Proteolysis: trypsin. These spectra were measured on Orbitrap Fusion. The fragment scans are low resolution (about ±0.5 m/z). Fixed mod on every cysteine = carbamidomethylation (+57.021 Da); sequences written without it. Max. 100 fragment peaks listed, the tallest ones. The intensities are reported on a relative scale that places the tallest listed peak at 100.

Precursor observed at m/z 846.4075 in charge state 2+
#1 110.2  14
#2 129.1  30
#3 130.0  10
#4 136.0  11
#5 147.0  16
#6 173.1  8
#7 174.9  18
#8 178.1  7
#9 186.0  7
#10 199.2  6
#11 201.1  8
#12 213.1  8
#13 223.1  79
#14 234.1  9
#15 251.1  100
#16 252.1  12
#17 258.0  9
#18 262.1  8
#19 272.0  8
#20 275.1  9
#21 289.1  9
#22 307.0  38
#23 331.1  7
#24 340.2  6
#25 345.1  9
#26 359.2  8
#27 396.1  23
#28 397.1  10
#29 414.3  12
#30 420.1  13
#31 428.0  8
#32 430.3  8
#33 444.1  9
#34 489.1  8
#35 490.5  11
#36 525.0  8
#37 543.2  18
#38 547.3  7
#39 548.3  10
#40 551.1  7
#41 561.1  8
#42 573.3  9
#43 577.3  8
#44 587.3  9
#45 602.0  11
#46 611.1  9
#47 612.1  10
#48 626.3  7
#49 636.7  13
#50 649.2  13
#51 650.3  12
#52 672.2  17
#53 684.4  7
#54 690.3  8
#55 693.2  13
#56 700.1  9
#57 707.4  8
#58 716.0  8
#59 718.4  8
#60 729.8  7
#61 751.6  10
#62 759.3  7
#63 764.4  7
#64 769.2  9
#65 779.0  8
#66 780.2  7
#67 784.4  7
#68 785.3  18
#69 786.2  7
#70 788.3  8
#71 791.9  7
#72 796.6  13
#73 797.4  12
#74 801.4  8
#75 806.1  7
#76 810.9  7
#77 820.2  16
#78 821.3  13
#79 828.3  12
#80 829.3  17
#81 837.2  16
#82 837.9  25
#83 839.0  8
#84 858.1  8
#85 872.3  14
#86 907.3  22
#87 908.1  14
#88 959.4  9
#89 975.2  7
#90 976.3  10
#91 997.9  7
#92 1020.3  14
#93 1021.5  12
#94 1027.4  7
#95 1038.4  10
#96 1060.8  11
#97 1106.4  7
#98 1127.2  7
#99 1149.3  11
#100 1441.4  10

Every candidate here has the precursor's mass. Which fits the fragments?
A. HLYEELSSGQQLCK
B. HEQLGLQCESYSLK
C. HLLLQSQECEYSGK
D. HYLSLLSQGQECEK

Answer A: HLYEELSSGQQLCK. Looking at matched b and y ions, we get 18 for A, 6 for B, 5 for C and 4 for D.

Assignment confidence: very strong
Peaks accounted for: y1 147.0; y2 307.0; y3 420.1; y4 548.3; y7 820.2; y8 907.3; y9 1020.3; y10 1149.3; y12 1441.4; b2 251.1; b4 543.2; b5 672.2; b6 785.3; b7 872.3; b8 959.4; b11^2+ 636.7; b12^2+ 693.2; y1-H2O 129.1; b3-H2O 396.1; b4-H2O 525.0; a2 223.1; parent-H2O^2+ 837.2; immonium Y 136.0; b6 iso1 786.2; y8 iso1 908.1; y9 iso1 1021.5